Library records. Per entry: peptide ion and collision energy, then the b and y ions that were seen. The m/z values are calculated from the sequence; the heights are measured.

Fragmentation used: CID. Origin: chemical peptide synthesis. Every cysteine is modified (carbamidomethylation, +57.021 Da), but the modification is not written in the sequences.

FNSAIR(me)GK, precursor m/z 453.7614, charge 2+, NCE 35
> 147.113: 10 (y1)
> 204.134: 40 (y2)
> 244.171: 20 (y4++)
> 262.119: 400 (b2)
> 279.690: 10 (y5++)
> 323.206: 170 (y6++)
> 349.151: 120 (b3)
> 352.198: 20 (b6++)
> 374.251: 180 (y3)
> 380.227: 370 (y7++)
> 420.188: 80 (b4)
> 487.335: 280 (y4)
> 533.272: 30 (b5)
> 558.372: 360 (y5)
> 645.404: 999 (y6)
> 703.389: 70 (b6)
> 759.447: 80 (y7)
> 760.410: 70 (b7)

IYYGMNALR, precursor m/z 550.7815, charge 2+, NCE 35
> 175.119: 10 (y1)
> 277.155: 280 (b2)
> 288.203: 30 (y2)
> 359.240: 20 (y3)
> 412.708: 130 (y7++)
> 440.218: 80 (b3)
> 473.283: 70 (y4)
> 494.239: 50 (y8++)
> 497.239: 20 (b4)
> 604.324: 60 (y5)
> 628.280: 30 (b5)
> 661.345: 300 (y6)
> 813.360: 20 (b7)
> 824.408: 999 (y7)
> 926.444: 20 (b8)
> 987.472: 50 (y8)

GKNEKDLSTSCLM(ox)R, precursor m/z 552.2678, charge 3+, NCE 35
> 175.119: 80 (y1)
> 215.108: 30 (b4++)
> 218.123: 20 (y3++)
> 298.138: 110 (y4++)
> 300.167: 90 (b3)
> 322.154: 220 (y2)
> 336.669: 50 (b6++)
> 341.654: 210 (y5++)
> 392.178: 450 (y6++)
> 393.211: 629 (b7++)
> 429.209: 130 (b4)
> 435.238: 569 (y3)
> 436.727: 579 (b8++)
> 487.251: 440 (b9++)
> 492.236: 130 (y8++)
> 530.767: 749 (b10++)
> 557.304: 30 (b5)
> 595.269: 779 (y4)
> 610.782: 180 (b11++)
> 613.797: 80 (y10++)
> 667.324: 250 (b12++)
> 672.331: 160 (b6)
> 678.318: 320 (y11++)
> 682.301: 999 (y5)
> 735.340: 80 (y12++)
> 740.842: 270 (b13++)
> 783.349: 450 (y6)
> 785.415: 490 (b7)
> 799.387: 20 (y13++)
> 870.381: 220 (y7)
> 872.447: 330 (b8)
> 973.495: 100 (b9)
> 1060.527: 20 (b10)

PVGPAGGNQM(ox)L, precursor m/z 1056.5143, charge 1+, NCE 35
> 407.196: 30 (y3)
> 422.240: 40 (b5)
> 479.261: 30 (b6)
> 521.239: 60 (y4)
> 536.283: 90 (b7)
> 578.260: 10 (y5)
> 635.282: 90 (y6)
> 650.326: 70 (b8)
> 706.319: 20 (y7)
> 778.384: 130 (b9)
> 803.372: 280 (y8)
> 860.393: 999 (y9)
> 925.420: 130 (b10)
> 959.461: 80 (y10)

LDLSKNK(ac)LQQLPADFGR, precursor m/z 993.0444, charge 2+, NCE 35
> 342.202: 10 (b3)
> 379.209: 320 (y3)
> 429.234: 20 (b4)
> 494.236: 90 (y4)
> 541.814: 10 (b9++)
> 557.329: 30 (b5)
> 565.273: 20 (y5)
> 605.843: 20 (b10++)
> 662.326: 999 (y6)
> 671.372: 40 (b6)
> 710.912: 20 (b12++)
> 714.883: 20 (y12++)
> 746.430: 30 (b13++)
> 775.410: 240 (y7)
> 778.931: 40 (y13++)
> 803.944: 20 (b14++)
> 822.447: 100 (y14++)
> 841.478: 130 (b7)
> 877.478: 140 (b15++)
> 878.989: 509 (y15++)
> 903.468: 170 (y8)
> 905.989: 10 (b16++)
> 936.502: 70 (y16++)
> 954.562: 140 (b8)
> 1031.527: 170 (y9)
> 1082.620: 120 (b9)
> 1144.611: 210 (y10)
> 1210.679: 100 (b10)
> 1314.716: 120 (y11)
> 1323.763: 420 (b11)
> 1420.816: 20 (b12)
> 1428.759: 260 (y12)
> 1491.853: 60 (b13)
> 1556.854: 30 (y13)
> 1606.880: 300 (b14)

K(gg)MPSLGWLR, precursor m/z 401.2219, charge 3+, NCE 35
> 175.119: 60 (y1)
> 187.596: 10 (b2++)
> 237.645: 160 (y3++)
> 266.156: 709 (y4++)
> 279.639: 70 (b4++)
> 288.203: 400 (y2)
> 322.698: 410 (y5++)
> 336.181: 290 (b5++)
> 364.692: 370 (b6++)
> 366.214: 40 (y6++)
> 374.186: 190 (b2)
> 414.740: 450 (y7++)
> 457.731: 180 (b7++)
> 471.238: 20 (b3)
> 474.282: 390 (y3)
> 514.273: 60 (b8++)
> 531.304: 999 (y4)
> 558.270: 220 (b4)
> 644.388: 40 (y5)
> 671.354: 310 (b5)
> 728.376: 60 (b6)
> 828.473: 10 (y7)

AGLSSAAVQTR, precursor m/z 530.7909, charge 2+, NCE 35
> 175.119: 40 (y1)
> 242.150: 120 (b3)
> 276.167: 130 (y2)
> 323.188: 20 (y6++)
> 329.182: 150 (b4)
> 404.225: 450 (y3)
> 410.220: 100 (y8++)
> 416.214: 170 (b5)
> 466.762: 250 (y9++)
> 487.251: 270 (b6)
> 495.272: 90 (y10++)
> 503.294: 579 (y4)
> 558.288: 140 (b7)
> 574.331: 999 (y5)
> 645.368: 829 (y6)
> 657.357: 210 (b8)
> 732.400: 679 (y7)
> 785.415: 130 (b9)
> 819.432: 450 (y8)
> 886.463: 50 (b10)
> 932.516: 10 (y9)

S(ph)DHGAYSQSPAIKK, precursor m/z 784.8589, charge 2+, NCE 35
> 275.208: 30 (y2)
> 420.091: 20 (b3)
> 459.329: 10 (y4)
> 548.150: 30 (b5)
> 556.382: 80 (y5)
> 575.317: 30 (y11++)
> 643.846: 999 (y12++)
> 701.360: 130 (y13++)
> 711.213: 40 (b6)
> 711.806: 30 (b13++)
> 771.472: 20 (y7)
> 858.504: 80 (y8)
> 926.304: 20 (b8)
> 1013.336: 30 (b9)
> 1021.568: 100 (y9)
> 1092.605: 30 (y10)
> 1149.626: 180 (y11)
> 1181.426: 10 (b11)
> 1294.510: 70 (b12)
> 1422.605: 10 (b13)

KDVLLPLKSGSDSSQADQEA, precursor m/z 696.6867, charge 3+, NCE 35
> 219.098: 23 (y2)
> 244.129: 23 (b2)
> 347.156: 23 (y3)
> 454.302: 46 (b8++)
> 456.282: 46 (b4)
> 462.183: 70 (y4)
> 526.329: 46 (b10++)
> 533.220: 93 (y5)
> 569.366: 279 (b5)
> 627.359: 93 (b12++)
> 655.279: 116 (y13++)
> 661.279: 465 (y6)
> 670.875: 23 (b13++)
> 714.391: 70 (b14++)
> 748.311: 46 (y7)
> 760.347: 163 (y15++)
> 778.420: 418 (b15++)
> 779.503: 209 (b7)
> 813.938: 627 (b16++)
> 816.889: 46 (y16++)
> 835.343: 46 (y8)
> 871.452: 488 (b17++)
> 907.598: 70 (b8)
> 935.481: 999 (b18++)
> 950.370: 46 (y9)
> 980.479: 139 (y19++)
> 1000.003: 232 (b19++)
> 1181.455: 46 (y12)

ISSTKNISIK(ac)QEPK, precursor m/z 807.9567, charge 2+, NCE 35
> 244.166: 100 (y2)
> 373.208: 20 (y3)
> 389.203: 30 (b4)
> 472.774: 10 (b9++)
> 492.790: 10 (y8++)
> 501.267: 90 (y4)
> 517.298: 60 (b5)
> 613.859: 220 (y10++)
> 621.856: 20 (b11++)
> 631.341: 140 (b6)
> 664.383: 150 (y11++)
> 671.372: 400 (y5)
> 686.378: 40 (b12++)
> 707.899: 340 (y12++)
> 734.904: 30 (b13++)
> 744.425: 390 (b7)
> 751.415: 260 (y13++)
> 784.456: 170 (y6)
> 831.457: 60 (b8)
> 871.488: 999 (y7)
> 944.541: 180 (b9)
> 984.572: 380 (y8)
> 1098.615: 979 (y9)
> 1114.647: 90 (b10)
> 1226.710: 110 (y10)
> 1242.705: 90 (b11)
> 1327.758: 30 (y11)
> 1371.748: 390 (b12)
> 1414.790: 30 (y12)
> 1501.822: 10 (y13)

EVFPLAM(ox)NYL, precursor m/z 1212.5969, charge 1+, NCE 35
> 556.244: 50 (y4)
> 627.281: 60 (y5)
> 657.361: 60 (b6)
> 740.365: 20 (y6)
> 804.396: 90 (b7)
> 837.417: 999 (y7)
> 918.439: 60 (b8)
> 984.486: 599 (y8)
> 1081.502: 380 (b9)

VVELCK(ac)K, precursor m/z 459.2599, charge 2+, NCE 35
> 147.113: 10 (y1)
> 199.144: 270 (b2)
> 317.218: 20 (y2)
> 328.187: 100 (b3)
> 360.191: 40 (y5++)
> 409.726: 40 (y6++)
> 441.271: 60 (b4)
> 477.249: 140 (y3)
> 590.333: 190 (y4)
> 719.376: 999 (y5)
> 771.407: 30 (b6)
> 818.444: 30 (y6)

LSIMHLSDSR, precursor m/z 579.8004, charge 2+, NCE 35
> 175.119: 50 (y1)
> 201.123: 20 (b2)
> 262.151: 999 (y2)
> 314.207: 70 (b3)
> 348.199: 20 (b6++)
> 357.680: 120 (y6++)
> 377.178: 70 (y3)
> 423.200: 190 (y7++)
> 445.248: 30 (b4)
> 449.229: 30 (b8++)
> 464.210: 300 (y4)
> 479.742: 420 (y8++)
> 492.745: 20 (b9++)
> 523.258: 290 (y9++)
> 695.391: 200 (b6)
> 714.353: 629 (y6)
> 782.423: 50 (b7)
> 845.393: 300 (y7)
> 897.450: 999 (b8)
> 958.477: 60 (y8)
> 984.482: 60 (b9)
> 1045.510: 40 (y9)